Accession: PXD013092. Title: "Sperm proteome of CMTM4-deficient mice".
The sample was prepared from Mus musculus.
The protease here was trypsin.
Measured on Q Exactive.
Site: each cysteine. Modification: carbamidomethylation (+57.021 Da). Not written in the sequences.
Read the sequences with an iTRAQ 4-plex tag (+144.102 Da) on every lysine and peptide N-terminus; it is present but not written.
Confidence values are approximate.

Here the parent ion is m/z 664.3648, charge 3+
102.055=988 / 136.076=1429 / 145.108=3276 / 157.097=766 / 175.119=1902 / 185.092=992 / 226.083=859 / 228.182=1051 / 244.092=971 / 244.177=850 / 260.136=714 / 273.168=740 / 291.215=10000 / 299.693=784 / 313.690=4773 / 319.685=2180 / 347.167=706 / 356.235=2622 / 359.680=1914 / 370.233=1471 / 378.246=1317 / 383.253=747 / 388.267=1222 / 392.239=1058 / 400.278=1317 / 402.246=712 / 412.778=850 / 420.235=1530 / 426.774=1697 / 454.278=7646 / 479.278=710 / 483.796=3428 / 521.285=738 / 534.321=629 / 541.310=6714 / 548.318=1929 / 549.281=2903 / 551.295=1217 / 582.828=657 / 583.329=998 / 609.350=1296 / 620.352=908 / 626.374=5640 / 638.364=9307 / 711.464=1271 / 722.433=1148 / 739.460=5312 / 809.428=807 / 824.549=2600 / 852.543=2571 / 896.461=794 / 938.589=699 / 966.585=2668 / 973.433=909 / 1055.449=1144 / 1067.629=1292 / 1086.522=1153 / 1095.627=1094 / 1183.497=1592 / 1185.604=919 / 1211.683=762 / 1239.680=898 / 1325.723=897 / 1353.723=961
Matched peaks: 102.055 imm. E, 136.076 imm. Y, 145.108 cleaved tag, 157.097 int PS-CO, 185.092 int PS, 226.083 int NE-H2O, 244.092 int NE, 244.177 b1, 291.215 y1, 313.690 b4^2+, 319.685 y4^2+, 370.233 b5^2+, 383.253 b2-NH3, 400.278 b2, 426.774 b6^2+, 454.278 y2, 483.796 b7^2+, 541.310 y3, 548.318 b8^2+, 582.828 b9-H2O^2+, 609.350 b4-NH3, 620.352 y4-H2O, 626.374 b4, 638.364 y4, 711.464 a5, 722.433 b5-NH3, 739.460 b5, 809.428 y6, 824.549 a6, 852.543 b6, 896.461 y7, 938.589 a7, 966.585 b7, 1067.629 a8, 1095.627 b8, 1211.683 a10, 1239.680 b10, 1325.723 a11, 1353.723 b11
Best hit: VRPEIINESGNPSYK
Reliability: 0.99
Alternatives: -
Mods: only the fixed ones | Elemental formula: C82[13C]6H143N23[15N]2O27 | Theoretical neutral mass: 1990.0727 Da | Precursor error: -0.1 ppm | Matched intensity: 76% | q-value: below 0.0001 | Protein: Thioredoxin domain-containing protein 12 (Txndc12, Q9CQU0) | Taxon: Mus musculus | Measured neutral mass: 1990.073 Da